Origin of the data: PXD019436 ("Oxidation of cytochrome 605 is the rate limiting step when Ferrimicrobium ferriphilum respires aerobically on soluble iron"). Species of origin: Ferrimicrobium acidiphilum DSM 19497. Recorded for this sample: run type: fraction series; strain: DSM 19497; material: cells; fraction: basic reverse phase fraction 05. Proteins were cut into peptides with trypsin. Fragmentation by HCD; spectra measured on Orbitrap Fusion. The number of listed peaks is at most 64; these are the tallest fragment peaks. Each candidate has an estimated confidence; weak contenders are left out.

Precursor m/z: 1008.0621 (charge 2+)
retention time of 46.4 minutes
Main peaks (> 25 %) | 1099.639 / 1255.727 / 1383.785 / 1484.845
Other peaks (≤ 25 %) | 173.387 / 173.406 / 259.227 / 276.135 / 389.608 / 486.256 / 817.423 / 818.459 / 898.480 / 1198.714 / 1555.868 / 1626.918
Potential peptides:
1) GFALAATQGVPAILQ(deam)SAISAK - 80%
Fragment annotation:
ion	m/z
y11	1099.639
y13	1255.727
y15	1484.845
y14	1383.785
y16	1555.868
y12	1198.714
b10-H2O	898.480
y8	818.459
b3	276.135
y17	1626.918
b9	817.423